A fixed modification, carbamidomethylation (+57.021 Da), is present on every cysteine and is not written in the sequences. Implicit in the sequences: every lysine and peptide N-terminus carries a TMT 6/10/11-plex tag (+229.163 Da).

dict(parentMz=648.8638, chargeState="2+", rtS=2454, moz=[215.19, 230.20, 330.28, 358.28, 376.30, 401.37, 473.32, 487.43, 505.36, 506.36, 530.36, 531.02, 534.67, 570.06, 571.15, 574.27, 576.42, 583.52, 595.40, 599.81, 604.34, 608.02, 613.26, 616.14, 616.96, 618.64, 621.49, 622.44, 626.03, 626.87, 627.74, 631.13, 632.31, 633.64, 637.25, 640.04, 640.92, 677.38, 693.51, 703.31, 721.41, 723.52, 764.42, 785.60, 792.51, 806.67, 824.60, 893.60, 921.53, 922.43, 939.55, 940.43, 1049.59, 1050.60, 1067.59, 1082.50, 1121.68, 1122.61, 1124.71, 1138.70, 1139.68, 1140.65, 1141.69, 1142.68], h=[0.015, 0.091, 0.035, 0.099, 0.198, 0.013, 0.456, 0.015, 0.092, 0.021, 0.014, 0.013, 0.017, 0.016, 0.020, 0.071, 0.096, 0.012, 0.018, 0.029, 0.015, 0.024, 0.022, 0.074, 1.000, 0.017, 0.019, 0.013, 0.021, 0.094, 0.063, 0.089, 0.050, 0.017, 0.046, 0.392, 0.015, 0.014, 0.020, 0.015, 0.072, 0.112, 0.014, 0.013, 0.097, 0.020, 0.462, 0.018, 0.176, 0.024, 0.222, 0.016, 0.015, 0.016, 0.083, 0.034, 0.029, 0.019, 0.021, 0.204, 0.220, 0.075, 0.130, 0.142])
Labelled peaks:
- y1, 376.30
- y2, 505.36
- y3, 576.42
- y4, 723.52
- y5, 824.60
- y6, 939.55
- b1, 358.28
- b2, 473.32
- b3, 574.27
- b4, 721.41
- b5, 792.51
- b6, 921.53
- a1, 330.28
- precursor-H2O 2+, 640.04
- y2 M+1, 506.36
- y6 M+1, 940.43
Plausible peptides: {"QDTFAEK": "99%"}
Molecular formula: C52[13C]8H95N11[15N]2O18; Calculated mass: 1295.7127 Da; Mass error: +0.3 ppm; Explained intensity: 47%; Bond coverage: 6 of 6; Protein's organism: Homo sapiens; Neutral mass: 1295.713 Da

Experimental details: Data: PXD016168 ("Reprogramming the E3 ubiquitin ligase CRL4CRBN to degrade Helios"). Species: Homo sapiens. Cleavage enzyme: trypsin. Data were collected with CID fragmentation on Orbitrap Fusion Lumos. Expect fragment mass errors of up to 0.5 m/z.